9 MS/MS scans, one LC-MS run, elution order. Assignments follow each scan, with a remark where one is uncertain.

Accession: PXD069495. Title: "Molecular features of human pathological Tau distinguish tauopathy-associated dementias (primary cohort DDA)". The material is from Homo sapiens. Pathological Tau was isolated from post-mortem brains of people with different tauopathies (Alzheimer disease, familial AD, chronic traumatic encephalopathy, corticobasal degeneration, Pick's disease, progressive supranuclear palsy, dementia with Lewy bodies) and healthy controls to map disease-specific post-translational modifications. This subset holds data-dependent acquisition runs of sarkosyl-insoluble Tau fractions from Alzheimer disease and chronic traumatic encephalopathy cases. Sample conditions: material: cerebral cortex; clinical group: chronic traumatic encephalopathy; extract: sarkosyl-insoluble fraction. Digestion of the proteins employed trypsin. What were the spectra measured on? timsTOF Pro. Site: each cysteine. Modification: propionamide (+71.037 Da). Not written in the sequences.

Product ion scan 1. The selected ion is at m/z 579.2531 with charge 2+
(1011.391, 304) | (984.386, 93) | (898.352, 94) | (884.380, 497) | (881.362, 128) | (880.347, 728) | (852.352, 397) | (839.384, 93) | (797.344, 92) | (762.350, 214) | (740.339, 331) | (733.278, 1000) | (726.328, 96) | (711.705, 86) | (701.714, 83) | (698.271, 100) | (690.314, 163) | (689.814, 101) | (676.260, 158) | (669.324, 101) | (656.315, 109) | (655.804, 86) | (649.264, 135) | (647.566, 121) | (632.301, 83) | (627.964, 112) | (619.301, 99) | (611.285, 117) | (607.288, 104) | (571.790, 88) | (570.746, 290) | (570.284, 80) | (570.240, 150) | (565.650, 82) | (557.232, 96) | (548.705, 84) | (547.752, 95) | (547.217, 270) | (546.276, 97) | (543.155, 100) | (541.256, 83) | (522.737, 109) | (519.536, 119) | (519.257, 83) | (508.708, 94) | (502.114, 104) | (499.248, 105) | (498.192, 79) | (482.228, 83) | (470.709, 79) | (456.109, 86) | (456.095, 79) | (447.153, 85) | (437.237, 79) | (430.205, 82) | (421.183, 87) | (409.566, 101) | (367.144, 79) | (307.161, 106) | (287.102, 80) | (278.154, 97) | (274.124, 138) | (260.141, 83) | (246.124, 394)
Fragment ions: no ion series assigned
Call: no peptide assigned

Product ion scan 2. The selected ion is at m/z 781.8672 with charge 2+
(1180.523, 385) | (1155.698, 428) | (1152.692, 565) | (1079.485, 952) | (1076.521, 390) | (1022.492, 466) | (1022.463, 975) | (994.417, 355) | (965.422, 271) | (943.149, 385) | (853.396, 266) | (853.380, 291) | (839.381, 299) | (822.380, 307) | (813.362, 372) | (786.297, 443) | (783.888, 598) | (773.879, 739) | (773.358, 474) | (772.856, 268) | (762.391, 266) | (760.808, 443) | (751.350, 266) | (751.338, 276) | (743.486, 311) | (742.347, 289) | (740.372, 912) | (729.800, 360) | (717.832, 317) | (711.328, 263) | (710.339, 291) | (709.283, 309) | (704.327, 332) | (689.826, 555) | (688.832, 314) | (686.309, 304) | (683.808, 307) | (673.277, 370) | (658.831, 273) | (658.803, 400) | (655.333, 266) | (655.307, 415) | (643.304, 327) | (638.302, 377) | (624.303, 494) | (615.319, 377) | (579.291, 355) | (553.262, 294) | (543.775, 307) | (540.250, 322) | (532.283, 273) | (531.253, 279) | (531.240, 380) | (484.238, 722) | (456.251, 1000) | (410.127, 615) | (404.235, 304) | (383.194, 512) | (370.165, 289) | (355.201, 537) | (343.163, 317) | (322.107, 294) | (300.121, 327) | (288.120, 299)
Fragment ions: 853.380 y6 | 1079.485 y8 +PE | 540.250 y8++ | 1180.523 y9 +T | 688.832 y11++ +T(-18.01)L | 383.194 b4 | 484.238 b5 +T | 710.339 b7 +PE | 839.381 b8 +E | 531.240 y8-H2O++ | 638.302 y10-H2O++ | 355.201 a4 | 772.856 prec-H2O++ | 773.358 prec-NH3++
Call: ADT(-18.01)LTPEECQQFK
Certainty: 15%
Other contenders: ADTLT(-18.01)PEECQQFK (15%)
Too few site-determining ions to place the modification firmly.

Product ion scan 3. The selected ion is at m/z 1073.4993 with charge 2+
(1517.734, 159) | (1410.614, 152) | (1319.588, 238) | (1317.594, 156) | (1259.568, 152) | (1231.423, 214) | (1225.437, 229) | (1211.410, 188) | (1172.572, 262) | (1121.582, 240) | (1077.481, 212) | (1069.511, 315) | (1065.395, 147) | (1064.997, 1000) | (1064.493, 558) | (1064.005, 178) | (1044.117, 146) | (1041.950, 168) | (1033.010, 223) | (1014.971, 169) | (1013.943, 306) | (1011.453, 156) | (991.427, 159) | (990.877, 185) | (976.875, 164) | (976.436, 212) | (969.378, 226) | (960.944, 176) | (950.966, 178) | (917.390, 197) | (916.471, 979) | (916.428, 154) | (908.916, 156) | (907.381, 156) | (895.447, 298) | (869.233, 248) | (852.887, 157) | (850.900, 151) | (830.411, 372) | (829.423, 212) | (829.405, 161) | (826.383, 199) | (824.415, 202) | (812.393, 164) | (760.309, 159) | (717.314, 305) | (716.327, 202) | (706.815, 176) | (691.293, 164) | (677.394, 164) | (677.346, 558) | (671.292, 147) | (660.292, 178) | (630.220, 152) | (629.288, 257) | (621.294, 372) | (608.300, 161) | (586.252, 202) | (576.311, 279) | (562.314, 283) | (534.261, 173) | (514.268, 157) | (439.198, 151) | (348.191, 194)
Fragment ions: 562.314 y5 | 677.346 y6 +D | 824.415 y7 +F | 895.447 y8 +A | 1069.511 y10 +SS | 1317.594 y12 +M(+15.99)T | 1517.734 y14 +SL | 916.428 y17++ +QAD | 514.268 b5 | 629.288 b6 +D | 716.327 b7 +S | 829.405 b8 +L | 976.436 b9 +M(+15.99) | 1077.481 b10 +T | 812.393 b8-NH3 | 1064.493 prec-H2O++ | 1064.997 prec-NH3++
Call: LNSQADSLM(+15.99)TSSAFDTSQVK
Certainty: 99%
Error: -2.6 ppm; Explained intensity: 33%; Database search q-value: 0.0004; Protein's organism: Homo sapiens; Specificity: one end was not made by the enzyme; Order taken from the database: L1-S3, Q4-A5, T16-K20

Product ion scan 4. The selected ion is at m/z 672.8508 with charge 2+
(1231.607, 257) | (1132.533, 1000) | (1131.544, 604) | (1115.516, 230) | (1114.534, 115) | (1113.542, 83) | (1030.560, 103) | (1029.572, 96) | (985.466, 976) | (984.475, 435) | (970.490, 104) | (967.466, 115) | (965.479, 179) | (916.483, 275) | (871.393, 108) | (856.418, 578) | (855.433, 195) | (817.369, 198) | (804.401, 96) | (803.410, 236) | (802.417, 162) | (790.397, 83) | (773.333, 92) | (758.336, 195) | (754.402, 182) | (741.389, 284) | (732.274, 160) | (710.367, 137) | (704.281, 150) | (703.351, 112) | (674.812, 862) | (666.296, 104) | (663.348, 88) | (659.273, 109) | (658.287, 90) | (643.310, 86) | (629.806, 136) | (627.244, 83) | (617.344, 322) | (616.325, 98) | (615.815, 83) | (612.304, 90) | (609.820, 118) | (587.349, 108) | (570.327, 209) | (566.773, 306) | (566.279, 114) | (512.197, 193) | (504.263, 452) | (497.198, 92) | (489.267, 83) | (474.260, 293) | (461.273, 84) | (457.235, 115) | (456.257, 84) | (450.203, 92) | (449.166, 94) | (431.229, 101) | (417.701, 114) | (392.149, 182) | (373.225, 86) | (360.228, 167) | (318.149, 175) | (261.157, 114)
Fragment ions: 261.157 y2 +NK | 474.260 y4 +NV | 587.349 y5 +I | 741.389 y7 +GN(-17.03) | 856.418 y8 +D | 1132.533 y10 +FE | 566.773 y10++ | 1231.607 y11 +V | 360.228 b3 +IVF | 489.267 b4 +E | 758.336 b7 +DGN(-17.03) | 985.466 b9 +IN | 456.257 y4-H2O | 457.235 y4-NH3 | 570.327 y5-NH3 | 1114.534 y10-H2O | 1115.516 y10-NH3 | 643.310 b6-H2O | 967.466 b9-H2O | 461.273 a4 | 392.149 internal FED | 449.166 internal FEDG
Call: IVFEDGN(-17.03)INVNK
Certainty: 65%
Other contenders: IVFEDGNIN(-17.03)VNK (5%)
Too few site-determining ions to place the modification firmly.

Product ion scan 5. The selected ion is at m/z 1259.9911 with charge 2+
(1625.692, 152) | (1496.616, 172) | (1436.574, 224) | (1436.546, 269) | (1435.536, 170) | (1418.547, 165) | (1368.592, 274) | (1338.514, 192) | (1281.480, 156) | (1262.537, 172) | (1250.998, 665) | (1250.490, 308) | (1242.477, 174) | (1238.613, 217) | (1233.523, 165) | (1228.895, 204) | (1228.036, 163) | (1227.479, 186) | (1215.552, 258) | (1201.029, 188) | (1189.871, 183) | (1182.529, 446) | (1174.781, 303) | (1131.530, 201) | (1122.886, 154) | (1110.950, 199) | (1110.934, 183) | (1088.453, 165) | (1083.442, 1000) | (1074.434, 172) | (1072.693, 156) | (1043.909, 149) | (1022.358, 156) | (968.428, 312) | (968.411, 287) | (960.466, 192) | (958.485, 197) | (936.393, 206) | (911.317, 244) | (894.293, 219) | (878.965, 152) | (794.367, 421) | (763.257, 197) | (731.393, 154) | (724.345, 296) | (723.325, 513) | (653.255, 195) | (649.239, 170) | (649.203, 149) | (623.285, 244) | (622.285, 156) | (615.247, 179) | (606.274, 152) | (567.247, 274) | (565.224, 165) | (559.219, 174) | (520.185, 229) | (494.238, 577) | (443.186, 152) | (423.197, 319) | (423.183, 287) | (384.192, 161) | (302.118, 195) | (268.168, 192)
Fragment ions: 423.197 y3 +M(+15.99)EK | 622.285 y5 +QA | 723.325 y6 +T | 794.367 y7 +A | 968.411 y8 +C | 1083.442 y9 +D | 1182.529 y10 +V | 1368.592 y12 +DA | 1496.616 y13 +Q | 1625.692 y14 +Q(+0.98) | 936.393 y16++ +DM | 763.257 b7 | 894.293 b8 +M | 1436.546 b13 | 1418.547 b13-H2O | 1250.998 prec-H2O++
Call: NADMSEDMQ(+0.98)QDAVDCATQAM(+15.99)EK
Certainty: 40%
Other contenders: NADMSEDMQQDAVDCATQAM(+15.99)EK isolated at M+1 (35%); NADMSEDMQQ(+0.98)DAVDCATQAM(+15.99)EK (20%)
Protein's organism: Homo sapiens

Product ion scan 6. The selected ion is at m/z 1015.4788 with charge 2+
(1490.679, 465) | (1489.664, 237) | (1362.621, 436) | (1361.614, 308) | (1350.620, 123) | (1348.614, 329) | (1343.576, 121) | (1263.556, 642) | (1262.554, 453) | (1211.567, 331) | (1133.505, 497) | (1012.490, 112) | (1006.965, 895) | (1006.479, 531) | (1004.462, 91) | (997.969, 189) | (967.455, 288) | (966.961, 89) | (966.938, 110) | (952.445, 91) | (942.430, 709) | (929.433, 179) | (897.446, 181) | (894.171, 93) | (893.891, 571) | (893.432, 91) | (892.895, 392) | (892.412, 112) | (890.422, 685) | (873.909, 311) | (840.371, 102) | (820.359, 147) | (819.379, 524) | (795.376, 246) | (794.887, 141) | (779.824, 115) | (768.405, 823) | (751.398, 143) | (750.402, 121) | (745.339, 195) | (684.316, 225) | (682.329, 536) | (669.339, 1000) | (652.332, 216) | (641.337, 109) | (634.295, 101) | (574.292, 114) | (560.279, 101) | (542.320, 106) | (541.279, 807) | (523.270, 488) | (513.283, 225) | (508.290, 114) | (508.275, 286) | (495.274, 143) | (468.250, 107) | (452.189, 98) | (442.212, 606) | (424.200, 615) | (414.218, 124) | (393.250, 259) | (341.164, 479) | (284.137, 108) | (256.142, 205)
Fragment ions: 393.250 y3 +FVK | 508.275 y4 +D | 682.329 y5 +C | 819.379 y6 +H | 890.422 y7 +A | 1133.505 y9 +NE | 1262.554 y10 +E | 1361.614 y11 +V | 1489.664 y12 +Q | 745.339 y12++ | 794.887 y13++ +V | 873.909 y15++ +GT | 966.938 y16++ +W | 284.137 b2 +PW | 341.164 b3 +G | 442.212 b4 +T | 541.279 b5 +V | 669.339 b6 +Q | 768.405 b7 +V | 897.446 b8 +E | 1211.567 b11 +NEA | 1348.614 b12 +H | 892.895 b15++ +CDF | 942.430 b16++ +V | 424.200 b4-H2O | 523.270 b5-H2O | 750.402 b7-H2O | 256.142 a2 | 513.283 a5 | 641.337 a6 | 1006.479 prec-H2O++ | 1006.965 prec-NH3++ | 452.189 internal NEAH | 1263.556 y10 13C | 1362.621 y11 13C
Call: PWGTVQVENEAHCDFVK
Certainty: 99%
Error: +3.3 ppm; Explained intensity: 76%; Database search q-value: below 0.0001; Protein's organism: Homo sapiens; Specificity: one end was not made by the enzyme; Order taken from the database: N9-E10

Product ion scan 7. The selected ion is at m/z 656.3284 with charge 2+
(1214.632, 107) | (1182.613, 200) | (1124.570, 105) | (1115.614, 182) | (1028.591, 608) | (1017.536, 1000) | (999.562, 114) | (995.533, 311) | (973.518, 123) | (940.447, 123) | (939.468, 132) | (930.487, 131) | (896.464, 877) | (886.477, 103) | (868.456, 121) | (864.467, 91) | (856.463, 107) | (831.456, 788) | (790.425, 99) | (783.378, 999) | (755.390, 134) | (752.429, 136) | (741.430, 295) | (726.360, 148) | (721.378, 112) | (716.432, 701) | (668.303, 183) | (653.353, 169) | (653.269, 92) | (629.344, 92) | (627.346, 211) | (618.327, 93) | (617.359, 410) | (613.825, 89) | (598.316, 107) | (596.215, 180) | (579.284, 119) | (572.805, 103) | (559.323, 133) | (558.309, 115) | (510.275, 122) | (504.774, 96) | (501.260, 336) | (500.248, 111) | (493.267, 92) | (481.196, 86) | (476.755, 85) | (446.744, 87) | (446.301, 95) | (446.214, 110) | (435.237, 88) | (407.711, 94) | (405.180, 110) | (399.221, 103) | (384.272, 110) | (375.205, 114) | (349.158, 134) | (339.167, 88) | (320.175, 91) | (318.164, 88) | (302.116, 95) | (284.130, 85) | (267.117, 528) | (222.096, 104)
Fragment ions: 446.301 y4 | 617.359 y6 +GN | 716.432 y7 +V | 831.456 y8 +D | 1017.536 y9 +W | 481.196 b3 +MYW | 596.215 b4 +D | 407.711 y8-NH3++ | 267.117 a2
Call: MYWDVGNLVSK
Certainty: 99%
Error: +7.1 ppm; Explained intensity: 30%; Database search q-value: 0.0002; Protein's organism: Homo sapiens; Specificity: one end was not made by the enzyme; Order taken from the database: M1-Y2, G6-N7, L8-K11

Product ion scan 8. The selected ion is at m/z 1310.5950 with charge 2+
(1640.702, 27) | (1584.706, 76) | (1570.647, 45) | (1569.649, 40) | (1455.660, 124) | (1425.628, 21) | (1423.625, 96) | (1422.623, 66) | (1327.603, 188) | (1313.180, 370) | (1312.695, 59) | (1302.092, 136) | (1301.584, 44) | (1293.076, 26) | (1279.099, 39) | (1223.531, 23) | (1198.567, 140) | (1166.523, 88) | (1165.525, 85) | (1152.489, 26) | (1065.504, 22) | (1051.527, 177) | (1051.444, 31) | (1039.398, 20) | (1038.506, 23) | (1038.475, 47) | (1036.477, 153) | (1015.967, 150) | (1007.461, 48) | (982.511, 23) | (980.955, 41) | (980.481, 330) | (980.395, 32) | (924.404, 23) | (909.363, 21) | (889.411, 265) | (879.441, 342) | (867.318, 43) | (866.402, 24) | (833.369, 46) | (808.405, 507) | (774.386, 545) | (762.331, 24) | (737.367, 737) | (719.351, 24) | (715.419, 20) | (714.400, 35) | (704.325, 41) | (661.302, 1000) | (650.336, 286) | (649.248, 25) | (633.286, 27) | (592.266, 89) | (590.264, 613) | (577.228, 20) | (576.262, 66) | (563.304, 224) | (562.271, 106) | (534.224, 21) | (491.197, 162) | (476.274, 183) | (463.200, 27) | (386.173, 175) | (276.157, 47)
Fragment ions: 909.363 y7 | 924.404 b8 | 1165.525 b20++ | 534.224 y4-H2O | 1422.623 b13-H2O | 1423.625 b13-NH3 | 1301.584 prec-NH3++ | 1302.092 prec-NH3++ 13C
Call: EFFSQGDLEKAMGNRPMEMMDR isolated at M+1
Certainty: 55%

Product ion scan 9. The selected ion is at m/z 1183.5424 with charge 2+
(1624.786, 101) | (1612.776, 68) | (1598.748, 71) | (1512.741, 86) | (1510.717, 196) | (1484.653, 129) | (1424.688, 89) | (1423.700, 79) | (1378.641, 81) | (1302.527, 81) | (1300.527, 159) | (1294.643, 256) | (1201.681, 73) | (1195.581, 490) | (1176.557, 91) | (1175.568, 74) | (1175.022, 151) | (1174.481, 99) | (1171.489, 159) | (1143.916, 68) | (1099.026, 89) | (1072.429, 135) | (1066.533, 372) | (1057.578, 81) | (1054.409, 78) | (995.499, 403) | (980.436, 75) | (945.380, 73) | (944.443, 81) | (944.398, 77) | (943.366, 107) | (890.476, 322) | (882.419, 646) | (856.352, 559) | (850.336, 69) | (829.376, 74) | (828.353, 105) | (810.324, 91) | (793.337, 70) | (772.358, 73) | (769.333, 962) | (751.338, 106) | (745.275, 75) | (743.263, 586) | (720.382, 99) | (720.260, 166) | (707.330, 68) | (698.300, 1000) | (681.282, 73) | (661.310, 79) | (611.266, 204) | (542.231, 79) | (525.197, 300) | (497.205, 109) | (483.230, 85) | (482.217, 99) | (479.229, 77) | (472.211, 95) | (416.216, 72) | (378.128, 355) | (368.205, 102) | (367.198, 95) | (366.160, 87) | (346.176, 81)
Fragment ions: 367.198 y3 +YGK | 482.217 y4 +D | 611.266 y5 +E | 698.300 y6 +S | 769.333 y7 +A | 882.419 y8 +L | 995.499 y9 +L | 1066.533 y10 +A | 1195.581 y11 +E | 1294.643 y12 +V | 1423.700 y13 +E | 1510.717 y14 +S | 378.128 b3 +DFD | 525.197 b4 +F | 743.263 b5 +W(+31.99) | 856.352 b6 +L | 943.366 b7 +S | 1072.429 b8 +E | 1171.489 b9 +V | 1300.527 b10 +E | 1484.653 b12 +AL | 681.282 y6-NH3 | 751.338 y7-H2O | 1054.409 b8-H2O | 497.205 a4 | 828.353 a6 | 1175.022 prec-NH3++ | 479.229 internal FW(+31.99)L
Call: DFDFW(+31.99)LSEVEALLASEDYGK
Certainty: 90%
Error: +2.7 ppm; Explained intensity: 71%; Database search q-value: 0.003; Protein's organism: Homo sapiens; Order taken from the database: D1-D3, Y18-K20